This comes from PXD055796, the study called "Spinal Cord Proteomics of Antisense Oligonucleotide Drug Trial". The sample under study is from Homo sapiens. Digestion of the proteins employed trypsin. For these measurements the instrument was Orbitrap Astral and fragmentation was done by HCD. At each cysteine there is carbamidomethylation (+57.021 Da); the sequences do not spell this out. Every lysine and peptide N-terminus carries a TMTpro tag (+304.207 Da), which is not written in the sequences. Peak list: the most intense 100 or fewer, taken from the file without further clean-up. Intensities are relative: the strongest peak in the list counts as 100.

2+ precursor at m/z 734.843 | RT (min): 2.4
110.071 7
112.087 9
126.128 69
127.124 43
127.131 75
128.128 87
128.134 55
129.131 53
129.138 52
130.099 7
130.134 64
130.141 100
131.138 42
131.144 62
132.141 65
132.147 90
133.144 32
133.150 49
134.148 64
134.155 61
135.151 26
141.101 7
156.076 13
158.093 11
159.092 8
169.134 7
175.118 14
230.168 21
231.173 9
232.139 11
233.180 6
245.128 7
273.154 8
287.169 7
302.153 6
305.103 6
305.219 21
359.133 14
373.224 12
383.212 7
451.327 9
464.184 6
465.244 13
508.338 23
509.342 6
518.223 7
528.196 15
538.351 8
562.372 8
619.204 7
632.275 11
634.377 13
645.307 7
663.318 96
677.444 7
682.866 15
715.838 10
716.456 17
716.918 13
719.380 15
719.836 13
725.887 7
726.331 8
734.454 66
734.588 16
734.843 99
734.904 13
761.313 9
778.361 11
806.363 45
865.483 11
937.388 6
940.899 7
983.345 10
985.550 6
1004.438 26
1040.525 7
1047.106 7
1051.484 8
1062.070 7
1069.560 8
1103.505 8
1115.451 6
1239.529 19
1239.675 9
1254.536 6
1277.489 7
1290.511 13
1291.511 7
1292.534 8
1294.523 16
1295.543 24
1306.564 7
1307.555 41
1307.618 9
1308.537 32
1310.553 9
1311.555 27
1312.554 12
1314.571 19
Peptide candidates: {"CPEDWGASSR": "very strong, 99%"}
PTMs: only the fixed ones
Calculated monoisotopic mass: 1467.6737 Da
Matched intensity: 63%
Backbone bonds with an ion: 3 of 9
Source protein: Macrophage mannose receptor 1 (MRC1, P22897)
Residues: 646-655
Precursor neutral mass: 1467.671 Da
Order not shown by the fragments: P2-D4, W5-S9
Identified fragments:
112.09 immonium R-NH3
126.13 reporter ion
127.12 reporter ion
127.13 reporter ion
128.13 reporter ion
128.13 reporter ion
129.13 reporter ion
129.14 reporter ion
130.13 reporter ion
130.14 reporter ion
131.14 reporter ion
131.14 reporter ion
132.14 reporter ion
132.15 reporter ion
133.14 reporter ion
133.15 reporter ion
134.15 reporter ion
134.16 reporter ion
135.15 reporter ion
158.09 y1-NH3+
159.09 immonium W
175.12 y1+
359.13 internal DWG
465.24 b1+
645.31 y6-H2O+
663.32 y6+
726.33 precursor-NH3++
734.84 precursor++
761.31 y7-NH3+
806.36 b4+
1004.44 y9+